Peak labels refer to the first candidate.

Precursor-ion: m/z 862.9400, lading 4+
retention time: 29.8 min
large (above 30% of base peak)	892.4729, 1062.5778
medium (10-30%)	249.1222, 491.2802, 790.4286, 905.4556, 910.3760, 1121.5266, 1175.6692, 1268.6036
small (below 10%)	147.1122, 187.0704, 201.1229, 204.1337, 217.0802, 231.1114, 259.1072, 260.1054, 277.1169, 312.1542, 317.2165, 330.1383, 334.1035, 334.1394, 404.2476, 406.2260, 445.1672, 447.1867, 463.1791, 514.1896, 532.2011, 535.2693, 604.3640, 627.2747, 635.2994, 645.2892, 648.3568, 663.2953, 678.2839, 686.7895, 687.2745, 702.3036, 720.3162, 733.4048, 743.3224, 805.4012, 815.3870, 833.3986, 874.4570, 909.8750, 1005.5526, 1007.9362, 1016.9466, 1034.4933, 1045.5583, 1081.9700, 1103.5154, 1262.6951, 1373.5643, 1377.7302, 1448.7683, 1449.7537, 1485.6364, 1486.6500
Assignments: 147.1122 (y1) | 187.0704 (int AD) | 201.1229 (y2-NH3) | 249.1222 (int EF-CO) | 259.1072 (int EF-H2O) | 277.1169 (int EF) | 334.1394 (int FAD) | 406.2260 (y4) | 463.1791 (int EFAD) | 535.2693 (y5) | 648.3568 (y6) | 702.3036 (b6-NH3) | 874.4570 (y8-H2O) | 892.4729 (y8) | 1005.5526 (y9) | 1045.5583 (b9) | 1062.5778 (y10) | 1175.6692 (y11) | 1262.6951 (y12) | 1377.7302 (y13) | 1448.7683 (y14)
What it could be: {"C[Carbamidomethyl]DLTTKKVVDYTTAKEFADSLGIPFLETSAK": "90%"}
Calculated mass: 3447.7483 Da; Error: -5.1 ppm; Share of listed intensity explained: 49%; Taxon: Homo sapiens; Neutral mass: 3447.731 Da; Residues the ladder does not order: C1-V9, D10-F17, P24-F25, T28-A30

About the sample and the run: Biological source: Homo sapiens. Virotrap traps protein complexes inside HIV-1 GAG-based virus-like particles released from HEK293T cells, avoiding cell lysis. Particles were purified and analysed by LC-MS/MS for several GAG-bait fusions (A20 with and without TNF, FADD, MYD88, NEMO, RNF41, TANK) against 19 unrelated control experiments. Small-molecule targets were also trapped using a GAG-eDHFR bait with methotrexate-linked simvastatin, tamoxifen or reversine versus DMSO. Sample conditions: strain: HEK293T; material: virus-like particles; genotype: GAG-unrelated bait (control). Enzyme: trypsin. Ions fragmented via HCD.